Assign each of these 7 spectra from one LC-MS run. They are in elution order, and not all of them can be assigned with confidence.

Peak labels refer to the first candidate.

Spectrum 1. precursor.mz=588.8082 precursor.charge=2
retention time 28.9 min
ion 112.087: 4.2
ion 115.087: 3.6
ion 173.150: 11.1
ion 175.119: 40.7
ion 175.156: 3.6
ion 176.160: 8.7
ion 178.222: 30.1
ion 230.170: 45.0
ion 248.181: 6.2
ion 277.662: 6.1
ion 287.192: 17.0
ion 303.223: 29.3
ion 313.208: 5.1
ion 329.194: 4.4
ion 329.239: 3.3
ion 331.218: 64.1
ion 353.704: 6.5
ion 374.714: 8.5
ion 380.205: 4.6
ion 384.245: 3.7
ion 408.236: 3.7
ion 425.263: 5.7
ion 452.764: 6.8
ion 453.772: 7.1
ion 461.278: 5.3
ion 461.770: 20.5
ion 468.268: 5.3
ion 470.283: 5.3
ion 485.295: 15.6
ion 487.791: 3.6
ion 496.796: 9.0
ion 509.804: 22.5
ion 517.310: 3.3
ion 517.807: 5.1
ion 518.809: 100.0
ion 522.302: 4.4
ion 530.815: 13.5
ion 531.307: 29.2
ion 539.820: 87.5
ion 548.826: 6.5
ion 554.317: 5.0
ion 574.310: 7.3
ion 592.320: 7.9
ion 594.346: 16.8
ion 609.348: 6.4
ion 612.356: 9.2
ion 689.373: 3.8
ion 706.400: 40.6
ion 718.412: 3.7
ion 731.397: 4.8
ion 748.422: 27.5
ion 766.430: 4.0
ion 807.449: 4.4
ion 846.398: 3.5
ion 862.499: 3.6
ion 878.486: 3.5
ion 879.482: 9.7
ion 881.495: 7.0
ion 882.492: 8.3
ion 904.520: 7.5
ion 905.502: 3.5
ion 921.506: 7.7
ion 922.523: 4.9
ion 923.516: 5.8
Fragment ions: 175.119 [y1+], 485.295 [y4+], 331.218 [b1+], 846.398 [b6+], 313.208 [y2-H2O+], 468.268 [y4-NH3+], 554.317 [y5-H3PO4+], 277.662 [y5-H3PO4++], 374.714 [y7-H3PO4++], 594.346 [b4-H3PO4+], 748.422 [b6-H3PO4+], 904.520 [b7-H3PO4+], 452.764 [b7-H3PO4++], 303.223 [a1+], 539.820 [p-H3PO4++], 112.087 [immonium R-NH3], 230.170 [whole tag]
Possible sequences:
#1 (tmt)-TPPS(ph)PGRR - 98%
Mods: a TMT 6/10/11-plex tag on the N-terminus and phosphorylation on S4; Monoisotopic mass: 1175.6015 Da; Protein's organism: Mus musculus

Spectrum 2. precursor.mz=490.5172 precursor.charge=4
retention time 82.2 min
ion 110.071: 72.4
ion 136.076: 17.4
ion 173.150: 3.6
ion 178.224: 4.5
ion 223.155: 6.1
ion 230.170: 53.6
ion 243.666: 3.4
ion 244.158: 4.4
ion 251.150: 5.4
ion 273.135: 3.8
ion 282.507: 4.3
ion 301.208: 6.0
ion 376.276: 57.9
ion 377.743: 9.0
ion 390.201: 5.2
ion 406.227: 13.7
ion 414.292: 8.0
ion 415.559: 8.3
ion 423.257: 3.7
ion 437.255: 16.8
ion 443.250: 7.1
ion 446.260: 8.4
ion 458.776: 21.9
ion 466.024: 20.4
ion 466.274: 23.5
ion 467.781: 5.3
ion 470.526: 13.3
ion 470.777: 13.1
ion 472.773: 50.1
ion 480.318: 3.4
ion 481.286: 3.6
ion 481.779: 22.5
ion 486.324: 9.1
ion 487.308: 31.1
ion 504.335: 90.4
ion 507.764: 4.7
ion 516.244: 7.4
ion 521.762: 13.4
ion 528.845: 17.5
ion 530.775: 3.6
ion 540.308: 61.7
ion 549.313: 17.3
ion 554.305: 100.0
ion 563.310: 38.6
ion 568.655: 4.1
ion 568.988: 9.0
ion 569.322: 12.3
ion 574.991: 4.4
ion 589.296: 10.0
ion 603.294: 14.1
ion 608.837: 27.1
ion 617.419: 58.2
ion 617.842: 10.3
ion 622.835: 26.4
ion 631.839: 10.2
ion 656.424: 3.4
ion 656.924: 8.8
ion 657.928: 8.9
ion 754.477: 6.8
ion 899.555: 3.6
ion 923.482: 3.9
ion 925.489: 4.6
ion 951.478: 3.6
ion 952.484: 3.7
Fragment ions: 376.276 [y1+], 504.335 [y2+], 617.419 [y3+], 754.477 [y4+], 377.743 [y4++], 390.201 [b1+], 521.762 [b5++], 603.294 [b6++], 486.324 [y2-H2O+], 487.308 [y2-NH3+], 244.158 [y2-NH3++], 516.244 [b3-H3PO4+], 437.255 [b4-H3PO4++], 472.773 [b5-H3PO4++], 554.305 [b6-H3PO4++], 622.835 [b7-H3PO4++], 466.024 [p-H3PO4++++], 223.155 [int. HL-CO], 251.150 [int. HL], 110.071 [immonium H], 136.076 [immonium Y], 230.170 [whole tag], 466.274 [p-H3PO4++++ isotope]
Possible sequences:
#1 (tmt)-C(cam)GS(ph)K(tmt)AYHLQK(tmt) - 99%
Mods: a TMT 6/10/11-plex tag on the N-terminus, carbamidomethylation on C1, phosphorylation on S3, a TMT 6/10/11-plex tag on K4 and a TMT 6/10/11-plex tag on K10; Monoisotopic mass: 1958.0418 Da; Protein's organism: Mus musculus

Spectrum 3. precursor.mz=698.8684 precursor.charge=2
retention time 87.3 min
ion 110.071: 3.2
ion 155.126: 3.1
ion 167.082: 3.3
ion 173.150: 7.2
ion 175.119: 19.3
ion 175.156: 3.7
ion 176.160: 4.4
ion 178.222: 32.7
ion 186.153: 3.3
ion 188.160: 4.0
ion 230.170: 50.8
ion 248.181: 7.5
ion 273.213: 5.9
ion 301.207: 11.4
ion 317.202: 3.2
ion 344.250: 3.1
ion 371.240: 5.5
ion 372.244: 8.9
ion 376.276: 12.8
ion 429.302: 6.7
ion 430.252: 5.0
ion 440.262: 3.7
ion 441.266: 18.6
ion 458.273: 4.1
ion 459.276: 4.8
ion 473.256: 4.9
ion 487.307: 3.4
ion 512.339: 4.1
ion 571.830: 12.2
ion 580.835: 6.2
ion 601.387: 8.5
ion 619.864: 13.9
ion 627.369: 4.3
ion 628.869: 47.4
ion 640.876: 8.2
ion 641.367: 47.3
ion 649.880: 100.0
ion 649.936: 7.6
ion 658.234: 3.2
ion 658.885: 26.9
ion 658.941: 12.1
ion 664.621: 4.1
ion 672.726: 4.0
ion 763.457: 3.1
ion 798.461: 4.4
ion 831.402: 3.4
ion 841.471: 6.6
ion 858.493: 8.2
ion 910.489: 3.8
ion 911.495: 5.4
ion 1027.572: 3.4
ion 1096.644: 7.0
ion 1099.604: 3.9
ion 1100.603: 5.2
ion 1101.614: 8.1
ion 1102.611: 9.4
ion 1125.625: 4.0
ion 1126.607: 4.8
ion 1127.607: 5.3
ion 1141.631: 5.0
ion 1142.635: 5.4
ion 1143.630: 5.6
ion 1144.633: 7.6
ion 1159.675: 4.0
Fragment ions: 175.119 [y1+], 371.240 [y3+], 458.273 [y4+], 858.493 [y7+], 301.207 [b1+], 372.244 [b2+], 440.262 [y4-H2O+], 841.471 [y7-NH3+], 441.266 [b3-H3PO4+], 273.213 [a1+], 344.250 [a2+], 649.880 [p-H3PO4++], 230.170 [whole tag]
Possible sequences:
#1 (tmt)-AAS(ph)PFRSPVR - 95%
Mods: a TMT 6/10/11-plex tag on the N-terminus and phosphorylation on S3; Monoisotopic mass: 1395.7227 Da; Protein's organism: Mus musculus

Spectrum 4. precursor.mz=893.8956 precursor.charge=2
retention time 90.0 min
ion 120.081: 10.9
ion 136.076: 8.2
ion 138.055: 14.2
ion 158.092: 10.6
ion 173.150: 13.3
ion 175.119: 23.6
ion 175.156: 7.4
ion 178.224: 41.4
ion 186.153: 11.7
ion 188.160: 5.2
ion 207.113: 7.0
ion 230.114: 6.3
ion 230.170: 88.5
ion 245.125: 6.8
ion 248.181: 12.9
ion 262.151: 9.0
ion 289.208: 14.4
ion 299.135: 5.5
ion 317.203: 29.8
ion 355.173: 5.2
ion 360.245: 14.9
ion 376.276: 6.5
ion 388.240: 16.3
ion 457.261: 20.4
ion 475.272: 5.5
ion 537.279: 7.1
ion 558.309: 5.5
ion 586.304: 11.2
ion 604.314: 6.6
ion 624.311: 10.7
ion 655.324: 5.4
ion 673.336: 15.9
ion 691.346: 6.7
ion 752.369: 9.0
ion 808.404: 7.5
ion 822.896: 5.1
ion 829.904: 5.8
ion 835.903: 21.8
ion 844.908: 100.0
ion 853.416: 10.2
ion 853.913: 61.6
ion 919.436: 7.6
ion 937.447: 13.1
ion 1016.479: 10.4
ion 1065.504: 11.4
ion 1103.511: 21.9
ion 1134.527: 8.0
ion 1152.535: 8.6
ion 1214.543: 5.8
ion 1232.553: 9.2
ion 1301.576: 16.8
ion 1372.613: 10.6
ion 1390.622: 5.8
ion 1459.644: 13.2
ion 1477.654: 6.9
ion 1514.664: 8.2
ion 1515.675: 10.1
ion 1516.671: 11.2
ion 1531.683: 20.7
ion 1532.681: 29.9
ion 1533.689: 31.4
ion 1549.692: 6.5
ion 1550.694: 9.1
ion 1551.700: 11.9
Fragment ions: 175.119 [y1+], 262.151 [y2+], 537.279 [y4+], 624.311 [y5+], 752.369 [y6+], 853.416 [y7+], 1016.479 [y8+], 1103.511 [y9+], 1232.553 [y10+], 317.203 [b1+], 388.240 [b2+], 158.092 [y1-NH3+], 245.125 [y2-NH3+], 1214.543 [y10-H2O+], 1301.576 [y11-H3PO4+], 1372.613 [y12-H3PO4+], 457.261 [b3-H3PO4+], 586.304 [b4-H3PO4+], 673.336 [b5-H3PO4+], 937.447 [b7-H3PO4+], 1065.504 [b8-H3PO4+], 1152.535 [b9-H3PO4+], 289.208 [a1+], 360.245 [a2+], 844.908 [p-H3PO4++], 230.114 [int. TQ], 120.081 [immonium F], 136.076 [immonium Y], 230.170 [whole tag]
Possible sequences:
#1 (tmt)-SAS(ph)ESYTQSFQSR - 65%
#2 (tmt)-SASES(ph)YTQSFQSR - 30%
The site of the modification is ambiguous.
Protein's organism: Mus musculus

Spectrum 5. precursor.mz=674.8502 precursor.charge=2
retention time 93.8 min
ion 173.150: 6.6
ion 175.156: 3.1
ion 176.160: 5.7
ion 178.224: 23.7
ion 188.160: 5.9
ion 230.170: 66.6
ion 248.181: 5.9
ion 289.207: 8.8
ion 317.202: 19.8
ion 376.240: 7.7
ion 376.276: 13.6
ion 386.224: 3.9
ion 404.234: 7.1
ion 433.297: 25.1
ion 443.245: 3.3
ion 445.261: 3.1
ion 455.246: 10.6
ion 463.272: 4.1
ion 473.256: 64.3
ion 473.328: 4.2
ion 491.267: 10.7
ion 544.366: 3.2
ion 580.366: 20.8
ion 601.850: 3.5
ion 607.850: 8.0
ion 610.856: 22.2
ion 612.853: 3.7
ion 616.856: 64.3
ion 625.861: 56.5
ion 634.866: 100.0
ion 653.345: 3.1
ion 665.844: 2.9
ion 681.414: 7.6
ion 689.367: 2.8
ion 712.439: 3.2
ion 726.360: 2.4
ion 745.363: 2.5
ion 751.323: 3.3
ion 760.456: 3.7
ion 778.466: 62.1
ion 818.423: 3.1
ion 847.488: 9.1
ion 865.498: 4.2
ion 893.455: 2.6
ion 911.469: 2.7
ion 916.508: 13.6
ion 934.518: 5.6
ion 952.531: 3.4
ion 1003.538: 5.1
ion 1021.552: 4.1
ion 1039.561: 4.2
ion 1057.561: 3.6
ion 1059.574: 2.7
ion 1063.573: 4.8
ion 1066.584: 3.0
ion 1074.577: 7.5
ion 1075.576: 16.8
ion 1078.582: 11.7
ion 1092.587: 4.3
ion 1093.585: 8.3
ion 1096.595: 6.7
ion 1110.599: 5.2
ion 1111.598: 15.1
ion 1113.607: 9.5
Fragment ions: 376.276 [y1+], 433.297 [y2+], 580.366 [y3+], 681.414 [y4+], 778.466 [y5+], 317.202 [b1+], 404.234 [b2+], 760.456 [y5-H2O+], 847.488 [y6-H3PO4+], 934.518 [y7-H3PO4+], 386.224 [b2-H2O+], 473.256 [b3-H3PO4+], 751.323 [b5-H2O+], 818.423 [b6-H3PO4+], 289.207 [a1+], 376.240 [a2+], 625.861 [p-H3PO4++], 665.844 [p-H2O++], 230.170 [whole tag]
Possible sequences:
#1 (tmt)-SSS(ph)PTFGK(tmt) - 95%
Mods: a TMT 6/10/11-plex tag on the N-terminus, phosphorylation on S3 and a TMT 6/10/11-plex tag on K8; Monoisotopic mass: 1347.6841 Da; Protein's organism: Mus musculus

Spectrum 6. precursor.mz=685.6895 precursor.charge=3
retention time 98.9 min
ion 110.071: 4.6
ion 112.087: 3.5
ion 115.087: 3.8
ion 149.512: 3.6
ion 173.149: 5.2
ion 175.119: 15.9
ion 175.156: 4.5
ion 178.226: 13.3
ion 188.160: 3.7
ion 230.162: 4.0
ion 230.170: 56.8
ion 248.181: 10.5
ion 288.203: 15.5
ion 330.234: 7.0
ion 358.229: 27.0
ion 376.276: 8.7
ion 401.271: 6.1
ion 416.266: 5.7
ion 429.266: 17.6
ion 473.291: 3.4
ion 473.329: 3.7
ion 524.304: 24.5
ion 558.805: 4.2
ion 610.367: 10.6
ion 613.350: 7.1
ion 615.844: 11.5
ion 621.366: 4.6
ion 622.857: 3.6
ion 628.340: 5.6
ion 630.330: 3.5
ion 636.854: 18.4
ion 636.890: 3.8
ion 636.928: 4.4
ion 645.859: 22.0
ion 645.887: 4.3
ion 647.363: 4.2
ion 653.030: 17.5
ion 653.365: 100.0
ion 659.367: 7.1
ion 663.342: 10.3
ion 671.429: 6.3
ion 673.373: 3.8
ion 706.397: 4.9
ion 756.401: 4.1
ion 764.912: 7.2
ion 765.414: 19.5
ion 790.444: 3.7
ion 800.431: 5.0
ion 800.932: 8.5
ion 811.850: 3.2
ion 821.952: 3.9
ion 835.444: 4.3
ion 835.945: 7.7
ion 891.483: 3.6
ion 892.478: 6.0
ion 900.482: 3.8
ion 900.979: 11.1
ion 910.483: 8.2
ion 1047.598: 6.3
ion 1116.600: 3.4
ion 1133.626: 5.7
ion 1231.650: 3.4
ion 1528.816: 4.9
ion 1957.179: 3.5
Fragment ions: 175.119 [y1+], 288.203 [y2+], 416.266 [y5++], 1047.598 [y7+], 524.304 [y7++], 358.229 [b1+], 429.266 [b2+], 613.350 [b4+], 1231.650 [y9-H3PO4+], 1528.816 [y12-H3PO4+], 764.912 [y12-H3PO4++], 800.431 [y13-H3PO4++], 910.483 [b7-H3PO4+], 835.444 [b12-H3PO4++], 330.234 [a1+], 401.271 [a2+], 653.030 [p-H3PO4+++], 673.373 [int. EGK(tmt)E], 112.087 [immonium R-NH3], 230.170 [whole tag], 800.932 [y13-H3PO4++ isotope], 835.945 [b12-H3PO4++ isotope]
Possible sequences:
#1 (tmt)-QAPSIS(ph)DSEGK(tmt)EIR - 95%
Mods: a TMT 6/10/11-plex tag on the N-terminus, phosphorylation on S6 and a TMT 6/10/11-plex tag on K11; Monoisotopic mass: 2054.0451 Da; Protein's organism: Mus musculus

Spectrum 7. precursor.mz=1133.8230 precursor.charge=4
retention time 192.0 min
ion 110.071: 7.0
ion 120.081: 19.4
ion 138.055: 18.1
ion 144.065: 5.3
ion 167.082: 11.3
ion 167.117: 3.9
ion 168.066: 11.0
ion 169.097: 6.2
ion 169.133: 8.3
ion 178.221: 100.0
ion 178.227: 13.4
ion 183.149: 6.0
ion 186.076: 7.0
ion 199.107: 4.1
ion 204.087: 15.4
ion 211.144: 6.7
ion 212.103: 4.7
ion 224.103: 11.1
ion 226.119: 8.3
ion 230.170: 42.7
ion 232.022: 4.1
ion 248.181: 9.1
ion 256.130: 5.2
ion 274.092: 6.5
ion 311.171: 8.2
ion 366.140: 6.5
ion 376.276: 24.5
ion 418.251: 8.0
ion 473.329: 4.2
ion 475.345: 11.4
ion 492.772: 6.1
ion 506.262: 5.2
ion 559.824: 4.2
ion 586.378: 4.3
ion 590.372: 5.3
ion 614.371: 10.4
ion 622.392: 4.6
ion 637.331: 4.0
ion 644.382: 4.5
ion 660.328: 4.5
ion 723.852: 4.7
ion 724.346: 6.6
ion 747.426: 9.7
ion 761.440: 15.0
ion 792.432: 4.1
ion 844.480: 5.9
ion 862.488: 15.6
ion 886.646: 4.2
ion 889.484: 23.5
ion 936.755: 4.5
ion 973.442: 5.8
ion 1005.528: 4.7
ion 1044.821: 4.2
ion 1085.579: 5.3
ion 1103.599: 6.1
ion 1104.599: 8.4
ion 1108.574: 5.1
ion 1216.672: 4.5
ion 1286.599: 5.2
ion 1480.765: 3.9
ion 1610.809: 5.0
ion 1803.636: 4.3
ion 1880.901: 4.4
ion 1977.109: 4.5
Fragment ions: 376.276 [y1+], 475.345 [y2+], 590.372 [y3+], 792.432 [y5+], 889.484 [y6+], 418.251 [b2+], 614.371 [b4+], 761.440 [b5+], 862.488 [b6+], 1103.599 [b9+], 1216.672 [b10+], 1610.809 [y13-H3PO4+], 844.480 [b6-H2O+], 1085.579 [b9-H2O+], 586.378 [a4+], 256.130 [int. TPG], 110.071 [immonium H], 120.081 [immonium F], 230.170 [whole tag], 1104.599 [b9+ isotope]
Possible sequences:
#1 (tmt)-STPVFTPGSLPIPSQPEFSHDIFIPS(ph)PSLEEPSDDVK(tmt) - 60%
#2 (tmt)-STPVFTPGSLPIPSQPEFSHDIFIPSPS(ph)LEEPSDDVK(tmt) - 20%
#3 (tmt)-STPVFTPGSLPIPSQPEFS(ph)HDIFIPSPSLEEPSDDVK(tmt) - 5%
#4 (tmt)-STPVFTPGSLPIPS(ph)QPEFSHDIFIPSPSLEEPSDDVK(tmt) - 5%
The site of the modification is ambiguous.

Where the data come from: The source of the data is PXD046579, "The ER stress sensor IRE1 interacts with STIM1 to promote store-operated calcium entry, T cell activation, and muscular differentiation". The sample derives from Mus musculus. The digesting enzyme was trypsin. Spectra were recorded on Orbitrap Fusion Lumos using HCD fragmentation.